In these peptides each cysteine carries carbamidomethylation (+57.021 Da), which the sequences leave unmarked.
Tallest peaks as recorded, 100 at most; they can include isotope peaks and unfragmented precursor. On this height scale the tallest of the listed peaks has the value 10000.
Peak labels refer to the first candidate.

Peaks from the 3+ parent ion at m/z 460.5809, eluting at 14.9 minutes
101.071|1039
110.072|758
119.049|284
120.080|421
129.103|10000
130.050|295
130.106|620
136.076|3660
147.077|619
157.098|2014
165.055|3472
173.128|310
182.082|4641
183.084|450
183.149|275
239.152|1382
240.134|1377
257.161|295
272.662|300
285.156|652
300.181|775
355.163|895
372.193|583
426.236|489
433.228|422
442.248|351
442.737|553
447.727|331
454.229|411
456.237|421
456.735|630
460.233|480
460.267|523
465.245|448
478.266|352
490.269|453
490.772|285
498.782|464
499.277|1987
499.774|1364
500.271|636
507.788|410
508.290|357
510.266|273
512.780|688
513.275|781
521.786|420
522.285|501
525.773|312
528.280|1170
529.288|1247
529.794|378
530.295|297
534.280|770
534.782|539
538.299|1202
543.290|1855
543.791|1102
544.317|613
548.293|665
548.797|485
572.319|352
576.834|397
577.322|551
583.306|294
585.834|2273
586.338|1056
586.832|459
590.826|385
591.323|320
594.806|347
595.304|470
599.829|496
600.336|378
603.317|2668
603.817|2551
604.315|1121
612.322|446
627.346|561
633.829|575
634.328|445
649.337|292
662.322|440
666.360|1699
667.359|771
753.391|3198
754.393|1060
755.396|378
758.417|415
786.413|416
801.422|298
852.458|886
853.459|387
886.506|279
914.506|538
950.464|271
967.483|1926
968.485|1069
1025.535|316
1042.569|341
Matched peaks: 182.082 is y1 | 538.299 is y4 | 666.360 is y5 | 753.391 is y6 | 852.458 is y7 | 967.483 is y8 | 548.293 is y9²⁺ | 612.322 is y10²⁺ | 157.098 is b2 | 285.156 is b3 | 528.280 is b5 | 627.346 is b6 | 543.290 is b10²⁺ | 599.829 is b11²⁺ | 649.337 is y5-NH3 | 950.464 is y8-NH3 | 603.317 is y10-H2O²⁺ | 510.266 is b5-H2O | 534.280 is b10-H2O²⁺ | 590.826 is b11-H2O²⁺ | 129.103 is a2 | 257.161 is a3 | 101.071 is imm Q | 136.076 is imm Y | 130.106 is a2+i | 183.084 is y1+i | 534.782 is b10-H2O²⁺+i | 543.791 is b10²⁺+i | 548.797 is y9²⁺+i | 591.323 is b11-H2O²⁺+i | 600.336 is b11²⁺+i | 603.817 is y10-H2O²⁺+i | 604.315 is y10-H2O²⁺+2i | 667.359 is y5+i | 754.393 is y6+i | 755.396 is y6+2i | 853.459 is y7+i | 968.485 is y8+i
Plausible peptides:
1. GVQKDVSQRSIY	99%
Molecular formula: C59H98N18O20 | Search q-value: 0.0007 | Organism: Homo sapiens | Precursor neutral mass: 1378.721 Da | Termini: one end was not made by the enzyme | Residues the ladder does not order: G1-V2, R9-S10

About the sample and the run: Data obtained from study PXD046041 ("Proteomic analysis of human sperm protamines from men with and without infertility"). The sample analysed here came from Homo sapiens. Hypotonic sperm lysis, reduction/alkylation, HCl acid extraction and TCA precipitation of protamines; SDS-PAGE protamine 1/2 bands digested with trypsin, chymotrypsin or elastase; nanoLC C18 30 min gradient, Orbitrap Fusion Lumos data-dependent MS/MS. Experimental condition: material: sperm; extract: acid-extracted protamines, gel bands of protamine 1 and 2. Protease: chymotrypsin. The peptides were measured on Orbitrap Fusion Lumos.